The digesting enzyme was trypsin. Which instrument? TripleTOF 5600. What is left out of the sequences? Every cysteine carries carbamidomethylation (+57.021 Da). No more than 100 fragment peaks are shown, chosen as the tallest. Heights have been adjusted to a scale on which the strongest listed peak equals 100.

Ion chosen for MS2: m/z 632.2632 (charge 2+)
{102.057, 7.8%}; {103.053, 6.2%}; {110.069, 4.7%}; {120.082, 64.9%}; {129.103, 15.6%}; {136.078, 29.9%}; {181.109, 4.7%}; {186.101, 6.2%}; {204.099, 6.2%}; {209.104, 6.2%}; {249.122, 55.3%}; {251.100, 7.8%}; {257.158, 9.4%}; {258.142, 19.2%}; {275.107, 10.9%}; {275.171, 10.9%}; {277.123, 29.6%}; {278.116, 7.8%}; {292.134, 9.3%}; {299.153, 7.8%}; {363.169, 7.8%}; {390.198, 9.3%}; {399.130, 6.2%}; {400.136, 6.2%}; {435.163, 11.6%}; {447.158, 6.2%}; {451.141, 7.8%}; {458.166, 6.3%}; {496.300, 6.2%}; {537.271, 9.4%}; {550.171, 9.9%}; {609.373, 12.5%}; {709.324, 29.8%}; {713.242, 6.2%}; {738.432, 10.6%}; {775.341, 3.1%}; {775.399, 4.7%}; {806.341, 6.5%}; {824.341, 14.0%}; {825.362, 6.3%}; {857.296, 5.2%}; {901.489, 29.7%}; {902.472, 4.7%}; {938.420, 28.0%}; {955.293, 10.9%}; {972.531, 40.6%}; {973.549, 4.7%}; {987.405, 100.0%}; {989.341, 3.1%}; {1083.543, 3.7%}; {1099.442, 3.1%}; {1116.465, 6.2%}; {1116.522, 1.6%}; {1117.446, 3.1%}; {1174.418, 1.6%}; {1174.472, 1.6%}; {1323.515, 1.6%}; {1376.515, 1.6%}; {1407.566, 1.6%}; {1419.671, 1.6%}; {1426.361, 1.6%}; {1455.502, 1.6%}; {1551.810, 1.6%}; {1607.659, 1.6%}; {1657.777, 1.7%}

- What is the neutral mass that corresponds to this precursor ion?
  1262.512 Da [(m/z − 1.00728) × 2].

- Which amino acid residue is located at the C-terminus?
  Lysine [K].

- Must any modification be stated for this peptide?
  Negative.

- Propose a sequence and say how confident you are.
    FEYDGDFDQK, 99%

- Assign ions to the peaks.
  275.171 -> y2 | 390.198 -> y3 | 537.271 -> y4 | 709.324 -> y6 | 824.341 -> y7 | 987.405 -> y8 | 1116.465 -> y9 | 277.123 -> b2 | 989.341 -> b8 | 129.103 -> y1-H2O | 257.158 -> y2-H2O | 258.142 -> y2-NH3 | 806.341 -> y7-H2O | 1099.442 -> y9-NH3 | 249.122 -> a2 | 120.082 -> F immonium | 136.078 -> Y immonium

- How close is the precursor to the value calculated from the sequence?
  The calculated value is m/z 632.2619, and the resulting error is +2.1 ppm.